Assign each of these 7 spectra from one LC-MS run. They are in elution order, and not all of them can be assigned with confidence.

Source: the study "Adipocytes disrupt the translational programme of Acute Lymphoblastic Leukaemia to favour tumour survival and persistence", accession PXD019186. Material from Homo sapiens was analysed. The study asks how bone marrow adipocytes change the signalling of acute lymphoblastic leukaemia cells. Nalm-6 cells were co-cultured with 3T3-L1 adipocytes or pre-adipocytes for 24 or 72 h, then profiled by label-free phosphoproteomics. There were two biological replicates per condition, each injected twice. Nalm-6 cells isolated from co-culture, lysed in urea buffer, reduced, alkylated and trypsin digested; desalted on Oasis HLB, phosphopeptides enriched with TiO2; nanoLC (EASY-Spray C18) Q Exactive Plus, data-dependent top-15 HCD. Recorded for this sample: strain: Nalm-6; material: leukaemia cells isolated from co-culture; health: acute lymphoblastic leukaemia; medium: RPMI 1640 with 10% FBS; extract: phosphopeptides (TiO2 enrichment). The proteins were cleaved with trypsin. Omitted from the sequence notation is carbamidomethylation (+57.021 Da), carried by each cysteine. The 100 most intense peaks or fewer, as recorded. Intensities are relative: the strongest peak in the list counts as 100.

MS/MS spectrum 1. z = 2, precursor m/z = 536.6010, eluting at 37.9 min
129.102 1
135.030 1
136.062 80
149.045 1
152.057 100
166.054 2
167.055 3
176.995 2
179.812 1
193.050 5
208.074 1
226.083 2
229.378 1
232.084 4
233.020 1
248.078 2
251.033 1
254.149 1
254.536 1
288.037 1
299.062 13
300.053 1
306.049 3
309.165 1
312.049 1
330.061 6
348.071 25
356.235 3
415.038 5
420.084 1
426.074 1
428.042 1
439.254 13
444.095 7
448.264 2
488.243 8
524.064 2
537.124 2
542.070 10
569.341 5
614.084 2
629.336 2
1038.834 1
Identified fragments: -
Candidate sequences: no peptide assigned

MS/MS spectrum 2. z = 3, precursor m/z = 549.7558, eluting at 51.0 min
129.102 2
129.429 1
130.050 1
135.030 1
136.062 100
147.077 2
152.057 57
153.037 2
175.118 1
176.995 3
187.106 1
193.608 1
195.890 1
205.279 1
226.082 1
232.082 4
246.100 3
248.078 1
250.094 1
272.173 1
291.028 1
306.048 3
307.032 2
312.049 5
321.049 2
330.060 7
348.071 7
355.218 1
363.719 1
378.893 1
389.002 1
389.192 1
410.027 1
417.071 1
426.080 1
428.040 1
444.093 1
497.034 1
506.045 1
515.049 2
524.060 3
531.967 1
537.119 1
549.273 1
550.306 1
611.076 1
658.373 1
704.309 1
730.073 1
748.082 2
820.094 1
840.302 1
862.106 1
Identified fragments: -
Candidate sequences: not identified

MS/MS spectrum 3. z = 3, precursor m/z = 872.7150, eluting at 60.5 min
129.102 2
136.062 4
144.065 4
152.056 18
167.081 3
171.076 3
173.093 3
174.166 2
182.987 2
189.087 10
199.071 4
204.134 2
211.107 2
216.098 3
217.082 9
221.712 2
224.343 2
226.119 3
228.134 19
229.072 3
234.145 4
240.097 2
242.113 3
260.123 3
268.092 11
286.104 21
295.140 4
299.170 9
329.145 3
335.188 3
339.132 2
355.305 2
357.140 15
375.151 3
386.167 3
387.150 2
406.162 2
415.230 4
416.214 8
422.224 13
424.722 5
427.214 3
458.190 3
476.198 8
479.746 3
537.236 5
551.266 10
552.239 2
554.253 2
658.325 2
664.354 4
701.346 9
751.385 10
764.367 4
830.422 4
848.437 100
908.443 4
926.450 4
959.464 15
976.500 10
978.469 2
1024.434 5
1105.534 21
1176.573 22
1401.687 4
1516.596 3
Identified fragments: 234.145 y_2 +SK, 335.188 y_3 +T, 422.224 y_4 +S, 551.266 y_5 +E, 664.354 y_6 +L, 751.385 y_7 +S, 848.437 y_8 +P, 424.722 y_8^2+, 976.500 y_9 +Q, 1105.534 y_10 +E, 1176.573 y_11 +A, 1401.687 y_13 +PQ, 701.346 y_13^2+, 217.082 b_2 +DT, 375.151 b_4 +SA, 476.198 b_5 +T, 129.102 y_1-H2O, 830.422 y_8-H2O, 959.464 y_9-NH3, 479.746 y_9-H2O^2+, 764.367 y_15-H3PO4^2+, 978.469 y_19-H3PO4^2+, 199.071 b_2-H2O, 286.104 b_3-H2O, 357.140 b_4-H2O, 458.190 b_5-H2O, 189.087 a_2, 173.093 int AT, 216.098 int SQ, 226.119 int PQ, 242.113 int TSA-H2O, 260.123 int TSA, 329.145 int QAE, 554.253 int PQAEQ
Candidate sequences: {"DTSATSQSVNGS[Phospho]PQAEQPSLESTSK": "90%", "DTSATSQS[Phospho]VNGSPQAEQPSLESTSK": "10%"}

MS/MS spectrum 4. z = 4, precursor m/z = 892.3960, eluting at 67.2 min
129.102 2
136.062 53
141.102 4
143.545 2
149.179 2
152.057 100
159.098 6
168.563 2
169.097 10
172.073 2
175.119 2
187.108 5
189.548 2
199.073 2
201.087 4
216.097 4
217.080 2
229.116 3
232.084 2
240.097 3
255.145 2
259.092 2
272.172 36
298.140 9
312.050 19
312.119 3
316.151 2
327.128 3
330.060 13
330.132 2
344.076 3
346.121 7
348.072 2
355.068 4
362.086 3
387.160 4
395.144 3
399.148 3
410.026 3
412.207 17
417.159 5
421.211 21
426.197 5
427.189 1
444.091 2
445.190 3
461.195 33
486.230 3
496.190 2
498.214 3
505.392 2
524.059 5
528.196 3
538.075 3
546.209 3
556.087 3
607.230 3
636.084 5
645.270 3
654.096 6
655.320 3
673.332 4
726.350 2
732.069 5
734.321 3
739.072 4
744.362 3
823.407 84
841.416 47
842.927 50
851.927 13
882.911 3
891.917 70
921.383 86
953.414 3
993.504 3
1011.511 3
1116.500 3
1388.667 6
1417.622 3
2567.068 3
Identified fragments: 175.119 y_1 +R, 272.172 y_2 +P, 496.190 y_4 +GS[Phospho], 921.383 y_8, 461.195 y_8^2+, 187.108 b_2 +VS, 316.151 b_3 +E, 445.190 b_4 +E, 645.270 b_6 +AE, 255.145 y_2-NH3, 655.320 y_6-H3PO4, 726.350 y_7-H3PO4, 823.407 y_8-H3PO4, 412.207 y_8-H3PO4^2+, 993.504 y_10-H3PO4, 169.097 b_2-H2O, 298.140 b_3-H2O, 312.119 int EEA-H2O, 330.132 int EEA, 387.160 int SQNG, 417.159 int SEEA, 426.197 int PAEQ
Candidate sequences: {"VSEEAESQQQWDTSKGEQVSQNGLPAEQGS[Phospho]PR": "90%"}

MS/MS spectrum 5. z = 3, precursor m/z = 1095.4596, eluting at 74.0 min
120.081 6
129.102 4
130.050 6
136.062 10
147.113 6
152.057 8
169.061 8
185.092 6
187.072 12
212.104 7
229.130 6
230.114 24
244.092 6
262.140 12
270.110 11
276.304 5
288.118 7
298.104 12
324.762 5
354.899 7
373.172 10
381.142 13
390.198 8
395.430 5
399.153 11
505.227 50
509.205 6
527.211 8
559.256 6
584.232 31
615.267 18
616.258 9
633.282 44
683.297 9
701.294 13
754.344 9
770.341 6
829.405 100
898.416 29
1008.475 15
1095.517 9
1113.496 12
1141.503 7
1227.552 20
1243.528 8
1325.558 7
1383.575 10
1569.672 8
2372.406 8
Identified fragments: 147.113 y_1 +K, 262.140 y_2 +D, 390.198 y_3 +Q, 505.227 y_4 +D, 633.282 y_5 +Q, 829.405 y_7 +PV, 1325.558 y_11, 187.072 b_2 +EG, 701.294 b_13^2+, 1569.672 b_15 +PA, 129.102 y_1-H2O, 373.172 y_3-NH3, 615.267 y_5-H2O, 616.258 y_5-NH3, 898.416 y_8-H3PO4, 1227.552 y_11-H3PO4, 1243.528 y_22-H3PO4^2+, 169.061 b_2-H2O, 298.104 b_3-H2O, 399.153 b_4-H2O, 527.211 b_5-H2O, 584.232 b_6-H2O, 683.297 b_7-H2O, 754.344 b_8-H2O, 1383.575 b_13-H2O, 288.118 a_3, 185.092 int SP, 212.104 int TQ-H2O, 230.114 int TQ, 244.092 int QD, 120.081 imm. F
Candidate sequences: {"EGETQGVAFEHESPADFQNSQS[Phospho]PVQDQDK": "85%"}

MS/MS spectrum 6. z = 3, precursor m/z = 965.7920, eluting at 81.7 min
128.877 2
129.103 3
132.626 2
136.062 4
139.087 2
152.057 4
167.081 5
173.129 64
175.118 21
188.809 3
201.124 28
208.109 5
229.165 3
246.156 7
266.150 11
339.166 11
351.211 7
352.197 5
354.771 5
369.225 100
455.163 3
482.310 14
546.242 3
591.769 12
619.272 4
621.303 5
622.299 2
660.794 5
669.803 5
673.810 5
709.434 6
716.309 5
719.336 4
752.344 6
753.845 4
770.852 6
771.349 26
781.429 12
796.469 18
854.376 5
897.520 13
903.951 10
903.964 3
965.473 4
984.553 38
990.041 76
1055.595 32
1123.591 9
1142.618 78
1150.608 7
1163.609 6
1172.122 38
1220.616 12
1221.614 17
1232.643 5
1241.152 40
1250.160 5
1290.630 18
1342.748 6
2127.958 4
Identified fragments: 175.118 y_1 +R, 369.225 y_3 +PP, 482.310 y_4 +I, 709.434 y_6 +NI, 796.469 y_7 +S, 897.520 y_8 +T, 984.553 y_9 +S, 1055.595 y_10 +A, 1142.618 y_11 +S, 1342.748 y_13 +TV, 990.041 y_20^2+, 201.124 b_2 +TV, 352.197 y_3-NH3, 1123.591 y_23-H3PO4^2+, 1172.122 y_24-H3PO4^2+, 173.129 a_2
Candidate sequences: {"TVSS[Phospho]PPTS[Phospho]PRPGSAATVSASTSNIIPPR": "70%", "TVS[Phospho]SPPTS[Phospho]PRPGSAATVSASTSNIIPPR": "20%"}

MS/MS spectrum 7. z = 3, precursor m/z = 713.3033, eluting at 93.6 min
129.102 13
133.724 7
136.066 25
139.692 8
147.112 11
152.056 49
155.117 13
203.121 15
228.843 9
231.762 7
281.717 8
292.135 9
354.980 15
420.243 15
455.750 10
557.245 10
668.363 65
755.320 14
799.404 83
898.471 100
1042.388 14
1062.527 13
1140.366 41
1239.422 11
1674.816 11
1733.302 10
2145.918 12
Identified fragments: -
Candidate sequences: no reliable match